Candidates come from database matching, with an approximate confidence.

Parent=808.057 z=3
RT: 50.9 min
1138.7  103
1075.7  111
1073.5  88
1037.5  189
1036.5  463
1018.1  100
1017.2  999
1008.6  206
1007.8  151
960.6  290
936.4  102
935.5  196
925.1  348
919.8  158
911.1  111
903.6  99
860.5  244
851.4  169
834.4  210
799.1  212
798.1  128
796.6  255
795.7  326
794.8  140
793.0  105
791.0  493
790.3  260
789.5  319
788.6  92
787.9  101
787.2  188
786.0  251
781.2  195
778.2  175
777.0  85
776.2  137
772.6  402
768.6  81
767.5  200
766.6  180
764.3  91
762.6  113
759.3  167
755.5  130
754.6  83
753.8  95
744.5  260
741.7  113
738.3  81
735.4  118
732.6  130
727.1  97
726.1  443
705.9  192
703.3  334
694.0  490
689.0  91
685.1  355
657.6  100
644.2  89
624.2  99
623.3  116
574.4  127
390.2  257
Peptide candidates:
1) IGRPATTGADMDTVTTMEAINEK (99%)
Modifications: none; Chemical formula: C99H168N28O38S2; Bond coverage: 8 of 22; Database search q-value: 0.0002; Stretches of unproven order: I1-V14, N21-E22
Ion assignments: 1017.2 = b20^2; 694.0 = b14^2; 1036.5 = y9; 925.1 = b18^2; 703.3 = y6; 960.6 = b19^2; 744.5 = b15^2; 390.2 = y3; 786.0 = b16-H2O^2; 860.5 = b17^2; 834.4 = y7; 935.5 = y8; 1037.5 = y9 isotope; 794.8 = b16^2; 574.4 = y5; 1138.7 = b22^2; 936.4 = y8 isotope

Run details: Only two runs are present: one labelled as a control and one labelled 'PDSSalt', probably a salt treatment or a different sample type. Proteins were cut into peptides with trypsin. Fragmentation mode: CID. Fragment m/z values are accurate only to about 0.5.